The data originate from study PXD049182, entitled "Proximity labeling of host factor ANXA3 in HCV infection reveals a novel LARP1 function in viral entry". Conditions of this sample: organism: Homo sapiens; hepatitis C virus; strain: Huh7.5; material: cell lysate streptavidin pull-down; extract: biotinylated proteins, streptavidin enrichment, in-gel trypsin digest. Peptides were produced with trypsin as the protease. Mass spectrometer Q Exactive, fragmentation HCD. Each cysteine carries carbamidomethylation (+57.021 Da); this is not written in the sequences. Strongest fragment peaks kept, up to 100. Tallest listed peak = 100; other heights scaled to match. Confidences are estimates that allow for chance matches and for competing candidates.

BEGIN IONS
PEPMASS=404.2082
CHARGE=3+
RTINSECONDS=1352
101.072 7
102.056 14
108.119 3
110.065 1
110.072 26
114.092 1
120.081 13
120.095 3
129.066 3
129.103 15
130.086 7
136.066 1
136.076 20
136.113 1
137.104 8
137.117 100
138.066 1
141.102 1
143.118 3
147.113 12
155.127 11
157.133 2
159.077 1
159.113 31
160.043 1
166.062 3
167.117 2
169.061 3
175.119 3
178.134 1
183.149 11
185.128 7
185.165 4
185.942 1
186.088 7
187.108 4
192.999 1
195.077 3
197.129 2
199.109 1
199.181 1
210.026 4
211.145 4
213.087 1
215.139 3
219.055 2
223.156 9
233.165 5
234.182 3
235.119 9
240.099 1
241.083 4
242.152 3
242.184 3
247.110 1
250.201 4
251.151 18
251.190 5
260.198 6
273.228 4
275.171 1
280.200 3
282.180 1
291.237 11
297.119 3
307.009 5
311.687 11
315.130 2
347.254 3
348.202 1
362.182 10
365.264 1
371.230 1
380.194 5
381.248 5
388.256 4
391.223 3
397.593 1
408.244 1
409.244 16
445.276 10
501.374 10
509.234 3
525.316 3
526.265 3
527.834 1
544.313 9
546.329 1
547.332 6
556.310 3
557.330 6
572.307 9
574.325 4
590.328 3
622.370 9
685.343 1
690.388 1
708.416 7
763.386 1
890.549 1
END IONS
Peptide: HLEEQEGQLK
How sure: 0.99
Modified residues: none | Calculated mass: 1209.5990 Da | Error: +3.1 ppm | Explained intensity: 25% | Bond coverage: 8 of 9 | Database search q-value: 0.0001 | Protein match: Involucrin (IVL, P07476) | Measured neutral mass: 1209.603 Da
Explained peaks:
110.072 imm(H)
251.151 b(2)
129.103 y(1)-H2O
102.056 imm(E)
147.113 y(1)
362.182 b(3)-H2O
445.276 y(4)
223.156 a(2)
101.072 imm(Q)
130.086 y(1)-NH3
260.198 y(2)
380.194 b(3)
574.325 y(5)
388.256 y(3)
556.310 y(5)-H2O
509.234 b(4)
371.230 y(3)-NH3
685.343 y(6)-NH3